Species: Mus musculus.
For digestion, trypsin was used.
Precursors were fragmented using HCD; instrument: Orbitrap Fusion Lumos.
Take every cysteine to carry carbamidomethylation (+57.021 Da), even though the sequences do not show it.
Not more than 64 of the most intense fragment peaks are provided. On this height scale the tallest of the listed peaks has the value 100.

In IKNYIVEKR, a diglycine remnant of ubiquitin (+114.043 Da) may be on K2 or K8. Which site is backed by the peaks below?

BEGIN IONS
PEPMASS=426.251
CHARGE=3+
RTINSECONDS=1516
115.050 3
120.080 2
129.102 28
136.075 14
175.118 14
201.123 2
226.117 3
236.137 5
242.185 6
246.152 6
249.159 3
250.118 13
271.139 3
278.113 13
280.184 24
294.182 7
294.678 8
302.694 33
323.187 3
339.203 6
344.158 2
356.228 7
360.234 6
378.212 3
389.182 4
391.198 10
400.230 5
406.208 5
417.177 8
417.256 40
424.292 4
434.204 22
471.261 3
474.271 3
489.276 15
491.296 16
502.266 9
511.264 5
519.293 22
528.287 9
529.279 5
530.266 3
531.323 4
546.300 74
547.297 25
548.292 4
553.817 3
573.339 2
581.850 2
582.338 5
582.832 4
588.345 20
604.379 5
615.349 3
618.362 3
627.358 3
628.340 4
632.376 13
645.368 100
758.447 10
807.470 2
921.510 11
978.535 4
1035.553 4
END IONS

IKNYIVEK(gg)R, with K8 as the site. Agreement with y(2) at 417.256, y(3) at 546.300 and y(4) at 645.368 is found for K8 but not for K2.

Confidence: 99%
Fragment matches: imm. Y 136.075, y(1) 175.118, b(2) 242.185, internal NY-CO 250.118, internal NY 278.113, y(4)^2 323.187, b(3)-NH3 339.203, b(3) 356.228, internal NYI 391.198, y(2)-NH3 400.230, internal KNY 406.208, y(2) 417.256, a(4) 491.296, b(4)-NH3 502.266, b(4) 519.293, y(3)-H2O 528.287, y(3)-NH3 529.279, y(3) 546.300, y(8)^2 582.338, a(5) 604.379, b(5)-NH3 615.349, y(4)-H2O 627.358, y(4)-NH3 628.340, b(5) 632.376, y(4) 645.368, y(5) 758.447, y(6) 921.510, y(7) 1035.553